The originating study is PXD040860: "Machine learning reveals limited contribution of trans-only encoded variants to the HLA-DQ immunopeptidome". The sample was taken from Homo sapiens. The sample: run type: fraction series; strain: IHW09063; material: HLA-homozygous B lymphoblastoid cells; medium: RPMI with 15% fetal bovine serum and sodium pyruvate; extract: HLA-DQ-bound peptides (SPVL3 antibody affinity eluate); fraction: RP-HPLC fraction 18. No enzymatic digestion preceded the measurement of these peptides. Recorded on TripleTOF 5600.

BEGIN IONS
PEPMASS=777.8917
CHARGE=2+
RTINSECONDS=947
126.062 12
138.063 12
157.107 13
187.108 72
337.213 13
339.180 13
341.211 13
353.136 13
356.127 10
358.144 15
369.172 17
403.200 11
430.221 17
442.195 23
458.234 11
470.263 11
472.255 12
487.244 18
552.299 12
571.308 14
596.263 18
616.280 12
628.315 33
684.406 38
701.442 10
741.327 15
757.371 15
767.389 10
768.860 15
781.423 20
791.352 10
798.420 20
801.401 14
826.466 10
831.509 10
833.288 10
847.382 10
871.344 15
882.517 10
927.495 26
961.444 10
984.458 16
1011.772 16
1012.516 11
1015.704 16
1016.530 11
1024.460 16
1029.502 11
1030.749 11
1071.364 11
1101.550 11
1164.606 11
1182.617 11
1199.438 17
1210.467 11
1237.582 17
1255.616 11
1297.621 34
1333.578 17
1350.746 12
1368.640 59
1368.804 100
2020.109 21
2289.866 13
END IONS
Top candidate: KDDVILNEPSADAPA, probability 99%
Chemical formula: C66H107N17O26 | Calculated mass: 1553.7573 Da | Mass error: +7.4 ppm | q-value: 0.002 | Protein: Integral membrane protein 2B (ITM2B, Q9Y287) | Residues: 95-109 | Precursor neutral mass: 1553.769 Da
Ions assigned: 187.108 = y2, 1368.640 = b13, 684.406 = b6, 1297.621 = b12, 628.315 = y7, 927.495 = b8, 442.195 = internal PSADA, 798.420 = b7, 781.423 = b7-17, 984.458 = y10, 768.860 = p-18(2+), 571.308 = b5, 1182.617 = b11, 470.263 = internal ILNE, 1164.606 = b11-18, 458.234 = b4